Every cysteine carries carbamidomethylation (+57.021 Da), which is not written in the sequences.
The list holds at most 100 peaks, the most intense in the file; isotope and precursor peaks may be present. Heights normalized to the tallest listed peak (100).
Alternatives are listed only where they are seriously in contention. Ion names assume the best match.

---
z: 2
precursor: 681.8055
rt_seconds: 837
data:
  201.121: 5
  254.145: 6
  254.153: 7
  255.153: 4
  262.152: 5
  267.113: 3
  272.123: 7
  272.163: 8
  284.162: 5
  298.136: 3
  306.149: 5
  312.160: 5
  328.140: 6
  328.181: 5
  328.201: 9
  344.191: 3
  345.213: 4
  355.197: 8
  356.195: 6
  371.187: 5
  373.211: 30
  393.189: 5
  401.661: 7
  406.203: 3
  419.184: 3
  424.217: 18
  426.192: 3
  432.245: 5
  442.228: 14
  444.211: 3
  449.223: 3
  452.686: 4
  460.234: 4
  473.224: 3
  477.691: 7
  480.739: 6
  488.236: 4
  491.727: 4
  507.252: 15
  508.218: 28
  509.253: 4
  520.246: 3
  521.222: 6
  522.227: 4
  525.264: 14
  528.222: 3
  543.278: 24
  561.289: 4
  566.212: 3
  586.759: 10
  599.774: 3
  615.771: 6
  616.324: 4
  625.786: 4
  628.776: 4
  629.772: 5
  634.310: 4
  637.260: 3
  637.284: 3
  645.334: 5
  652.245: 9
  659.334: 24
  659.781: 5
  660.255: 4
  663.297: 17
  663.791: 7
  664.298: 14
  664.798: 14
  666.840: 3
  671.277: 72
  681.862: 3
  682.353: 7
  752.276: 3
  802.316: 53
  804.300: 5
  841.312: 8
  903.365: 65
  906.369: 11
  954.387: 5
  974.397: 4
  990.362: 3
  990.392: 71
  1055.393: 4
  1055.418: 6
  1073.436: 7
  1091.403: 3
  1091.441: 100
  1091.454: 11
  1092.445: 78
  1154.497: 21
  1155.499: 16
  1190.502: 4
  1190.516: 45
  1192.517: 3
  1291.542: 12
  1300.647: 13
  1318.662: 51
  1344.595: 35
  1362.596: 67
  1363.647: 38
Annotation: 201.12: TV internal, 254.15: b3-H2O, 262.15: y2, 272.16: b3, 345.21: a4, 355.20: b4-H2O, 373.21: b4, 393.19: y3, 401.66: y6²⁺, 432.25: a5, 442.23: b5-H2O, 460.23: b5, 508.22: y4, 543.28: b6-H2O, 561.29: b6, 586.76: y10-H2O²⁺, 637.28: y11-H2O²⁺, 671.28: y5, 802.32: y6, 903.37: y7, 990.39: y8, 1073.44: y9-H2O, 1091.45: y9, 1190.52: y10, 1291.54: y11, 1362.60: precursor
Rank 1: ATVTSTMYDMSR
Assignment confidence: near certain, 99%
Chemical formula: C55H91N15O21S2 | Theoretical neutral mass: 1361.5955 Da | Precursor mass error: +0.7 ppm | Share of listed intensity explained: 44% | Bond coverage: 10 of 11 | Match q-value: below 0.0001 | Measured neutral mass: 1361.596 Da

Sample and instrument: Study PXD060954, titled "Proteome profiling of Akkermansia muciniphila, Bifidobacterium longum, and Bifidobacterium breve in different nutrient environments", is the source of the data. The material is from Akkermansia muciniphila ATCC BAA-835. Proteolysis was carried out with trypsin. Measurements were performed with timsTOF Pro as the instrument.